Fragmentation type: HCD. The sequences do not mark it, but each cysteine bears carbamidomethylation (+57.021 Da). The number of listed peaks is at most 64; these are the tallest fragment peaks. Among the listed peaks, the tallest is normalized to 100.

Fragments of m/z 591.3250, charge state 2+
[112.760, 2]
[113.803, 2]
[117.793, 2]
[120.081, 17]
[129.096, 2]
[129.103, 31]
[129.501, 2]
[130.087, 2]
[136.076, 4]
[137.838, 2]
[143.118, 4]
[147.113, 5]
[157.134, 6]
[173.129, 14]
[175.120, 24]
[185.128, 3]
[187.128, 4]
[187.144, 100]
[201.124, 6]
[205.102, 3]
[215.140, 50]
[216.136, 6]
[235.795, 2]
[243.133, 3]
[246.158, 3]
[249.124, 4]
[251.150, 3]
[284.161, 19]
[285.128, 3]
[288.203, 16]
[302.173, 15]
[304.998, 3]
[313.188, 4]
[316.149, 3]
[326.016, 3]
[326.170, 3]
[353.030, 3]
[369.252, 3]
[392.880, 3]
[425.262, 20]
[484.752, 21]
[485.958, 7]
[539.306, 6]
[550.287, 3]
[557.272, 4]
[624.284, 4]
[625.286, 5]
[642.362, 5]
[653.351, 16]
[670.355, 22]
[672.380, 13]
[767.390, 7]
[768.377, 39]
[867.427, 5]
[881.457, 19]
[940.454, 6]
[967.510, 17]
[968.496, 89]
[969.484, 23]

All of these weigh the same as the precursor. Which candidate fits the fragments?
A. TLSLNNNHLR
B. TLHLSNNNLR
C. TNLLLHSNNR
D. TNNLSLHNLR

A
Matched ions (b and y): 9 for A, 4 for B, 1 for C and 3 for D.

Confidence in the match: near certain
Fragment assignments:
| m/z | ion |
|---|---|
| 173.129 | internal LS-CO |
| 175.120 | y1 |
| 187.144 | a2 |
| 201.124 | internal LS |
| 215.140 | b2 |
| 251.150 | internal HL |
| 284.161 | b3-H2O |
| 288.203 | y2 |
| 302.173 | b3 |
| 425.262 | y3 |
| 539.306 | y4 |
| 653.351 | y5 |
| 767.390 | y6 |
| 967.510 | y8 |